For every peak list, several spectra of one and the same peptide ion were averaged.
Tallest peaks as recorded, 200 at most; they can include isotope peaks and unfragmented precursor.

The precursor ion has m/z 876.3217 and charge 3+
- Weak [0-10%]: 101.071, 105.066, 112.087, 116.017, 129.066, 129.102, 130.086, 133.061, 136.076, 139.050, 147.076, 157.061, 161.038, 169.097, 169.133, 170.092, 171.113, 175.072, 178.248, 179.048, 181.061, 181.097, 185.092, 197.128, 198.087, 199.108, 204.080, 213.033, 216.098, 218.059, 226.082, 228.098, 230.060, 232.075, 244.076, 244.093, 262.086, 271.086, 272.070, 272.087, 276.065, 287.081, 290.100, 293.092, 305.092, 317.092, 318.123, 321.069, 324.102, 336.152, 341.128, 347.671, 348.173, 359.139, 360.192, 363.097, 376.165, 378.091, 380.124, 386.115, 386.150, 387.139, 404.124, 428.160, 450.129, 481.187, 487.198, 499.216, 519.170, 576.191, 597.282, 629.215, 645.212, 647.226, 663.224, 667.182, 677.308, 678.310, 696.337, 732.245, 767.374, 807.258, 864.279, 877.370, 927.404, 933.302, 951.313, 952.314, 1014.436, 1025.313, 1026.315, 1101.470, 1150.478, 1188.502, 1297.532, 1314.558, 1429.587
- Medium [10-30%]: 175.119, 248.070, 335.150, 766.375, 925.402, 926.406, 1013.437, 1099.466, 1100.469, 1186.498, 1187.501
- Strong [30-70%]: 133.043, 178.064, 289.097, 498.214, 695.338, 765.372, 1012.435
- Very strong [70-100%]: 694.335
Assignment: C[+57.0215]QPTC[+57.0215]C[+57.0215]GSSC[+57.0215]DQSSSC[+57.0215]APVYC[+57.0215]R - 0.99
Elemental formula: C98H155N33O40S6; Intensity explained: 86%; Bond coverage: 19 of 21; Source protein: Keratin-associated protein 9-4 (KRTAP9-4, Q9BYQ2); Position in protein: 81-102; Order not fixed by the main ion series: C1-Q2, S9-C10
What each peak is:
imm. Q 101.07
imm. R-NH3 112.09
a1 133.04
imm. Y 136.08
internal SS-CO 147.08
internal SS-H2O 157.06
internal AP 169.10
internal PV-CO 169.13
internal PT-CO 171.11
internal SS 175.07
y1 175.12
internal PT-H2O 181.10
internal PV 197.13
internal QS-H2O 198.09
internal PT 199.11
internal C[+57.0215]A-CO 204.08
internal QS 216.10
internal C[+57.0215]G 218.06
internal SC[+57.0215]-H2O 230.06
internal C[+57.0215]A 232.08
internal TC[+57.0215]-H2O 244.08
internal DQ 244.09
internal SC[+57.0215] 248.07
internal TC[+57.0215] 262.09
b2-H2O 271.09
b2-NH3 272.07
internal C[+57.0215]D 276.07
internal C[+57.0215]GS-H2O 287.08
b2 289.10
b2 13C 290.10
internal C[+57.0215]GS 305.09
y2-NH3 318.12
internal C[+57.0215]C[+57.0215] 321.07
internal YC[+57.0215] 324.10
y2 335.15
y2 13C 336.15
internal PTC[+57.0215]-H2O 341.13
y5++ 347.67
y5++ 13C 348.17
internal PTC[+57.0215] 359.14
internal PVY 360.19
internal SC[+57.0215]D 363.10
internal C[+57.0215]C[+57.0215]G 378.09
b3 386.15
internal C[+57.0215]DQ 404.12
internal SSC[+57.0215]D 450.13
y3-NH3 481.19
b4 487.20
y3 498.21
y3 13C 499.22
internal PTC[+57.0215]C[+57.0215] 519.17
internal PTC[+57.0215]C[+57.0215]G 576.19
y4 597.28
b5-H2O 629.22
b5 647.23
internal PTC[+57.0215]C[+57.0215]GS 663.22
y5-NH3 677.31
y5-NH3 13C 678.31
y5 694.34
y5 13C 695.34
y5 13C2 696.34
y6 765.37
y6 13C 766.38
y6 13C2 767.37
b6 807.26
b7 864.28
y7 925.40
y7 13C 926.41
y7 13C2 927.40
b8-H2O 933.30
b8 951.31
b8 13C 952.31
y8 1012.44
y8 13C 1013.44
y8 13C2 1014.44
y9 1099.47
y9 13C 1100.47
y9 13C2 1101.47
y10 1186.50
y10 13C 1187.50
y10 13C2 1188.50
y11-NH3 1297.53
y11 1314.56
y12 1429.59

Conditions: Sampled organism(s): Homo sapiens. The experiment used HCD for fragmentation.